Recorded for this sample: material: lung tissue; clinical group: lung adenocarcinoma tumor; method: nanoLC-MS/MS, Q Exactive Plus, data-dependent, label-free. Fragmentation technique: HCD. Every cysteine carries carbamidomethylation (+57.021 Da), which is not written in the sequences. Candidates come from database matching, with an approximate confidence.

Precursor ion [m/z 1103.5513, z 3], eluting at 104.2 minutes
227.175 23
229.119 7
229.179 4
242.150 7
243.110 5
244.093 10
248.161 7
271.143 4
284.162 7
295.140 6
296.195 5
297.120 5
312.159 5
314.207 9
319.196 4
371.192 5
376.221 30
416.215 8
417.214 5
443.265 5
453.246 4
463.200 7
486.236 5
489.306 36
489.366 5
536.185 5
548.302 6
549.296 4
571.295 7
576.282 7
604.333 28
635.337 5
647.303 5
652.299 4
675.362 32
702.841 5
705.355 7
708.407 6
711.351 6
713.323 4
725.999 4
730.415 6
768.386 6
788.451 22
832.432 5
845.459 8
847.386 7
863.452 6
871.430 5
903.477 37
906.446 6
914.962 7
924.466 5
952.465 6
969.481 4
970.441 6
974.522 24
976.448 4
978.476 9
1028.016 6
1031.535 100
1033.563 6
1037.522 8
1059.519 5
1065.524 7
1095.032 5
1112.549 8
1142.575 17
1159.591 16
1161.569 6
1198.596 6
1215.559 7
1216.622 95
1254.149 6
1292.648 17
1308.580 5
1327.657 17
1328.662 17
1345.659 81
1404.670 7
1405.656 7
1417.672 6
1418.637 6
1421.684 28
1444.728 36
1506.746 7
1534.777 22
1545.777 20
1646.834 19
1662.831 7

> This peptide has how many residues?
32 residues.

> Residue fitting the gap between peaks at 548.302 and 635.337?
For a gap of 87.035, the match is serine (S), with residue mass 87.032.

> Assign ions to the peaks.
y(2): 248.161
y(3): 319.196
y(4): 376.221
y(5): 489.306
y(6): 604.333
y(7): 675.362
y(8): 788.451
y(9): 903.477
y(10): 974.522
y(11): 1031.535
y(12): 1159.591
y(13): 1216.622
y(14): 1345.659
y(15): 1444.728
y(16): 1545.777
y(17): 1646.834
b(2): 227.175
b(3): 314.207
b(5): 548.302
b(6): 635.337
b(8): 863.452
b(9): 978.476
b(10): 1065.524
b(12): 1292.648
b(13): 1421.684
b(14): 1534.777
b(15): 1662.831
y(12)-NH3: 1142.575
y(12)-H2O++: 571.295
y(13)-H2O: 1198.596
y(14)-H2O: 1327.657
y(26)-H2O++: 1328.662
b(3)-H2O: 296.195
b(4)-H2O: 443.265
b(7)-H2O: 730.415
b(11)-NH3: 1161.569
b(13)-NH3: 1404.670
a(10): 1037.522
internal LN(+0.98): 229.119
internal LQ: 242.150
internal GQG: 243.110
internal NE: 244.093
internal ELQ: 371.192

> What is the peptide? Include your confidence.
ILSFSSLN(+0.98)DSLNELQTTVEGQGADLADLGATK, 0.99

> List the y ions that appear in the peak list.
y2, y3, y4, y5, y6, y7, y8, y9, y10, y11, y12, y13, y14, y15, y16 and y17.

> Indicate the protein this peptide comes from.
EMILIN-1 (EMILIN1, Q9Y6C2), residues 651 to 682.